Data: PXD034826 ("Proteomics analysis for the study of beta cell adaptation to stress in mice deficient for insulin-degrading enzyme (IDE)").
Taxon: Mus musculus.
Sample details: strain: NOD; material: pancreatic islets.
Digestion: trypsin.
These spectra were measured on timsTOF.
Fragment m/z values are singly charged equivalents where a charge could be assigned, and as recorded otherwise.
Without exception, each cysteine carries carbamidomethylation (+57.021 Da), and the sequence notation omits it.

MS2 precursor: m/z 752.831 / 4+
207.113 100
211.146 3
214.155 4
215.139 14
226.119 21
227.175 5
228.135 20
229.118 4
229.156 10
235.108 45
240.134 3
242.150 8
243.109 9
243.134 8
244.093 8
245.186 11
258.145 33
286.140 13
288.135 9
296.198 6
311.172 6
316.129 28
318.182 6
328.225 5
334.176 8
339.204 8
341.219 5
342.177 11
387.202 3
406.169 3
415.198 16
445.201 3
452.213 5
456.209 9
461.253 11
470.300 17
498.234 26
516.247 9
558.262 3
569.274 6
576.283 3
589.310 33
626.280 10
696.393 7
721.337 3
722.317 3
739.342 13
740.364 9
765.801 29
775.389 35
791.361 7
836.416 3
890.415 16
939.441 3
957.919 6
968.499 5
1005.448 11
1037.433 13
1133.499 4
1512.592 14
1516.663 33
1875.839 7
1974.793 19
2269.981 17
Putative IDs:
1) SFVQNYPVVSIEDPFDQDDWGAWQK, carrying a calcium ion in place of two protons (+37.947 Da) at an undetermined site: 0.90
Species: Mus musculus
Explained peaks: y3 at 461.25, y5 at 589.31, y6 at 775.39, y7 at 890.42, y8 at 1005.45, y9 at 1133.50, y12++ at 765.80, y16 at 1974.79, y17++ at 1037.43, y19 at 2269.98, b2 at 235.11, b3 at 334.18, b5 at 576.28, b6 at 739.34, b16 at 1875.84, y2-NH3 at 258.15, y12-H2O at 1512.59, b4-NH3 at 445.20, b5-H2O at 558.26, b6-H2O at 721.34, b6-NH3 at 722.32, a2 at 207.11, IE-CO internal at 215.14, VQ internal at 228.14, QN internal at 243.11, IE internal at 243.13, QD internal at 244.09, PVV internal at 296.20, VQN internal at 342.18, QNY internal at 406.17